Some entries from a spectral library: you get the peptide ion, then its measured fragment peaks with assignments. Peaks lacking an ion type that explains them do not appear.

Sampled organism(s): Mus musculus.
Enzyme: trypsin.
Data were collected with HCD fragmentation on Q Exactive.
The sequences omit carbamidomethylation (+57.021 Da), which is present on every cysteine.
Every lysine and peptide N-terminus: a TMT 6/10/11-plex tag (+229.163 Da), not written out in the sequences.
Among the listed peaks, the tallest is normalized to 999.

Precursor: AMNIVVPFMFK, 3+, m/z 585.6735
-----
mass=104.053;height=100 M immonium
mass=120.081;height=420 F immonium
mass=217.133;height=557 internal PF-CO
mass=230.170;height=753 whole tag
mass=245.128;height=353 internal PF
mass=273.212;height=49 a1+
mass=301.207;height=140 b1+
mass=376.168;height=52 internal PFM
mass=376.275;height=578 y1+
mass=432.247;height=175 b2+
mass=518.295;height=76 a3+
mass=523.343;height=502 y2+
mass=546.290;height=999 b3+
mass=631.378;height=321 a4+
mass=654.383;height=431 y3+
mass=659.373;height=922 b4+
mass=758.442;height=455 b5+
mass=801.451;height=166 y4+
mass=857.511;height=89 b6+
mass=898.503;height=257 y5+
-----
Probability correct: 99%

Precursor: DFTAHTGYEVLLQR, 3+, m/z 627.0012
-----
mass=101.071;height=20 Q immonium
mass=110.071;height=999 H immonium
mass=112.087;height=18 R-NH3 immonium
mass=120.081;height=39 F immonium
mass=136.075;height=126 Y immonium
mass=158.092;height=26 y1-NH3+
mass=175.119;height=158 y1+
mass=193.097;height=18 internal GY-CO
mass=221.092;height=19 internal GY
mass=230.170;height=91 whole tag
mass=239.113;height=30 internal HT
mass=242.149;height=24 internal LQ
mass=286.150;height=45 y2-NH3+
mass=293.112;height=22 internal YE
mass=303.177;height=32 y2+
mass=345.196;height=59 b1+
mass=350.134;height=25 internal GYE
mass=399.234;height=27 y3-NH3+
mass=401.207;height=68 b5++
mass=416.261;height=45 y3+
mass=442.726;height=39 b6-H2O++
mass=451.182;height=17 internal TGYE
mass=451.731;height=41 b6++
mass=464.270;height=23 a2+
mass=471.237;height=73 b7-H2O++
mass=480.242;height=32 b7++
mass=492.264;height=68 b2+
mass=529.345;height=54 y4+
mass=552.768;height=17 b8-H2O++
mass=561.772;height=18 b8++
mass=565.318;height=32 a3+
mass=575.301;height=42 b3-H2O+
mass=593.312;height=216 b3+
mass=599.321;height=28 y10-H2O++
mass=617.288;height=52 b9-H2O++
mass=620.997;height=34 prec-H2O+++
mass=636.354;height=84 a4+
mass=646.338;height=53 b4-H2O+
mass=664.348;height=398 b4+
mass=666.823;height=19 b10-H2O++
mass=675.828;height=17 b10++
mass=739.449;height=19 y6-H2O+
mass=757.455;height=76 y6+
mass=801.408;height=17 b5+
mass=920.517;height=52 y7+
mass=977.539;height=162 y8+
mass=1078.586;height=127 y9+
-----
Probability correct: 99%